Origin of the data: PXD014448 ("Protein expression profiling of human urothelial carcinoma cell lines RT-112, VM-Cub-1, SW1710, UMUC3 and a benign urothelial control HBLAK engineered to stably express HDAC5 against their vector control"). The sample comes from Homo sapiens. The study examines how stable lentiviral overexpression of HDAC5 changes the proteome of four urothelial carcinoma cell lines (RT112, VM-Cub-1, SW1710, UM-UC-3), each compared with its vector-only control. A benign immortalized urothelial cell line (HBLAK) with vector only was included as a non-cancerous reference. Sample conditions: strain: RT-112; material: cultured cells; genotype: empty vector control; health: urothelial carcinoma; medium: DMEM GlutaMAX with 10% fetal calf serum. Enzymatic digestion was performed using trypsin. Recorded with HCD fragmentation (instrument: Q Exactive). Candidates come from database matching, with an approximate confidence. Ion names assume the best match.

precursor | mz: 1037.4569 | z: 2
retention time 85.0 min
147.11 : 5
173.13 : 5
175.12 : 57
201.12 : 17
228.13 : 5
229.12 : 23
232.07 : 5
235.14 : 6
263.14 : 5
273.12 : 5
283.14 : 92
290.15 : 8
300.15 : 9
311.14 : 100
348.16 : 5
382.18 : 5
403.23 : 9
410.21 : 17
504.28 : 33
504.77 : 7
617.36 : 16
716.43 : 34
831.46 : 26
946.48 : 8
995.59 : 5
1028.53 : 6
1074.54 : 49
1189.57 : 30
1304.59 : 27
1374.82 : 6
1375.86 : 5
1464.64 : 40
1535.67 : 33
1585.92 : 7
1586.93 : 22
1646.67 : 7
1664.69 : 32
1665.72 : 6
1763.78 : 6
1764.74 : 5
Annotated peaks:
mz,ion
175.12,y1+ +R
290.15,y2+ +D
403.23,y3+ +I
504.28,y4+ +T
617.36,y5+ +L
716.43,y6+ +V
831.46,y7+ +D
946.48,y8+ +D
1074.54,y10+ +GA
1189.57,y11+ +D
1304.59,y12+ +D
1464.64,y13+ +C[+57.0215]
1535.67,y14+ +A
1664.69,y15+ +E
1763.78,y16+ +V
311.14,b2+ +FY
410.21,b3+ +V
273.12,y2-NH3+
283.14,a2+
201.12,internal VE-CO
229.12,internal VE
232.07,internal AC[+57.0215]
235.14,internal YV-CO
263.14,internal YV
300.15,internal VEA
Ranking:
- FYVEAC[+57.0215]DDGADDVLTIDR (secure)
Modified residues: carbamidomethylation on C6
Elemental formula: C88H132N22O34S
Intensity explained: 87%
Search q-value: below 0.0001
Measured neutral mass: 2072.899 Da